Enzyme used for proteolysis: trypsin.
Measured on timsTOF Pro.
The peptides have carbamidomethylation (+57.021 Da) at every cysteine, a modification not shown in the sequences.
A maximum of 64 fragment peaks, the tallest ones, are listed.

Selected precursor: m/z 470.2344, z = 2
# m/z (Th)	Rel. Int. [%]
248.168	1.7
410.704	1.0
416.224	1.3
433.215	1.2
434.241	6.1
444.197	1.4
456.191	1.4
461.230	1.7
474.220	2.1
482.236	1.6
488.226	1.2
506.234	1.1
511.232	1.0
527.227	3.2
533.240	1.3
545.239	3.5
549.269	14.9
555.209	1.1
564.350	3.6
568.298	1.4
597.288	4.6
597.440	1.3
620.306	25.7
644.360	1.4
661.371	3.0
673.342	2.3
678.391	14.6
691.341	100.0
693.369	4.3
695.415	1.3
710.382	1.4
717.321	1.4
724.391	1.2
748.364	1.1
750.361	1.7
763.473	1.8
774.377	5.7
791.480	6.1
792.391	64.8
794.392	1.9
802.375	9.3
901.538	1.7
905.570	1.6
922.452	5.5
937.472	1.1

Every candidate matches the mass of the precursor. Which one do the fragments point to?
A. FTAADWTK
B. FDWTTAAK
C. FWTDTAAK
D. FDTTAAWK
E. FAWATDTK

FTAADWTK, labeled A. The b and y ion matches total 5 for A, 1 for B, 1 for C, 1 for D and 1 for E.

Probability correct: 0.99
Peaks accounted for: 434.24 [y3]; 461.23 [prec-18^2]; 549.27 [y4]; 620.31 [y5]; 691.34 [y6]; 774.38 [y7-18]; 792.39 [y7]